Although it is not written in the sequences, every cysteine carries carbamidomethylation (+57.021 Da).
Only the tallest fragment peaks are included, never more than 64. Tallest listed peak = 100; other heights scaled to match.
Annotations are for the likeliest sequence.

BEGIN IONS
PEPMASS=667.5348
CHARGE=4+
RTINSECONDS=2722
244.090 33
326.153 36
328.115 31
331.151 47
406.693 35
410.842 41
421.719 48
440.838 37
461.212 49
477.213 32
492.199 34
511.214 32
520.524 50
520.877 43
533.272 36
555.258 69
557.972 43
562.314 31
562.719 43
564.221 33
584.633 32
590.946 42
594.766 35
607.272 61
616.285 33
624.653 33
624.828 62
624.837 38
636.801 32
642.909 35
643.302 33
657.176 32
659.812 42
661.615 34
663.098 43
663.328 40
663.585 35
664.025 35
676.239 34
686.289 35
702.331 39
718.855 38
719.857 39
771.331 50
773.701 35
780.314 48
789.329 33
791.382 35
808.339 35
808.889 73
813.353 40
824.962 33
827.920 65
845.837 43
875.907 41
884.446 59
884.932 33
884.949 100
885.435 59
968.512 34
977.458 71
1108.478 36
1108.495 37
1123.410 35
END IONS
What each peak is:
555.258 → y4
564.221 → b14 3+
702.331 → y5
780.314 → b13 2+
813.353 → y6-NH3
845.837 → b14 2+
977.458 → y7
1108.495 → y8
1123.410 → b9
Rank 1: (+42.01)-MHYTHGCHGPNPQMFQFYMNK [90%]
Mods: acetylation on the N-terminus; Calculated mass: 2666.1076 Da; Precursor mass error: +0.9 ppm; Share of listed intensity explained: 15%; Bonds covered: 5 of 20; Protein: SHSP domain-containing protein (NEF87_001540, A0ABY6HP02); Species: Candidatus Lokiarchaeum; Neutral mass: 2666.110 Da; Residues whose order the peaks leave open: M1-G9, P10-Q13, F15-Q16, Y18-K21

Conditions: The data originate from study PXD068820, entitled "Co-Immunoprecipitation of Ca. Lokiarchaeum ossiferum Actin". Source organism: Candidatus Lokiarchaeum ossiferum. The sample: material: formaldehyde-crosslinked cell lysate; treatment: anti-Lokiactin antibody pull-down; extract: immunoprecipitation, on-bead digest. The digestion used trypsin. Data were collected on timsTOF HT.